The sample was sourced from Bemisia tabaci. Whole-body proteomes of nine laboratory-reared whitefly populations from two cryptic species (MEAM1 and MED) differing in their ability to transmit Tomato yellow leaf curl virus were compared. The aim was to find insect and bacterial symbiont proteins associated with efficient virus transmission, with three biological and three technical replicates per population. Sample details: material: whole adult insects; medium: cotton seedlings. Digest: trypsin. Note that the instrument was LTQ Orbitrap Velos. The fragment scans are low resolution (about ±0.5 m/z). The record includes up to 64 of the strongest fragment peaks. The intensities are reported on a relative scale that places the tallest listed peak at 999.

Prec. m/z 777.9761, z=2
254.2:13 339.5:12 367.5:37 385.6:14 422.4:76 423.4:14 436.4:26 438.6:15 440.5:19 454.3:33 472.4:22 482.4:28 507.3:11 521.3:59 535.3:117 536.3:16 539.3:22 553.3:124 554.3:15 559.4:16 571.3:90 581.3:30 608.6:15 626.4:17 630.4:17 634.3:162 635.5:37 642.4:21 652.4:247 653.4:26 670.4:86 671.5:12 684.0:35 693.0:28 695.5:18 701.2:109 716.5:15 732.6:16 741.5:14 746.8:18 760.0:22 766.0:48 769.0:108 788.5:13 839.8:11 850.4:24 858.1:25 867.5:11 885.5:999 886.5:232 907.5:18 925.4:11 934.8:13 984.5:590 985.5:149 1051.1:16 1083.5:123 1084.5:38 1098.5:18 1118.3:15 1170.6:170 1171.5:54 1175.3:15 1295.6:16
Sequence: VATISVVPSAASLVIK
Probability correct: 99%
Modified residues: none; Error: -1.0 ppm; Matched intensity: 72%; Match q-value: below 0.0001; Source protein: Large ribosomal subunit protein uL11 (BEMITA_LOCUS6967, A0A9P0ACR6); Organism: Bemisia tabaci; Precursor neutral mass: 1553.938 Da
Interpreted peaks: b6-H2O 553.3 | b6-H2O isotope 554.3 | b6 571.3 | b7-H2O 652.4 | b7-H2O isotope 653.4 | b7 670.4 | b7 isotope 671.5 | y14-H2O++ 684.0 | y14++ 693.0 | y7 701.2 | p-H2O++ 769.0 | y9 885.5 | y9 isotope 886.5 | y10 984.5 | y10 isotope 985.5 | b12 or y11 1083.5 | y12 1170.6 | y12 isotope 1171.5 | b14 1295.6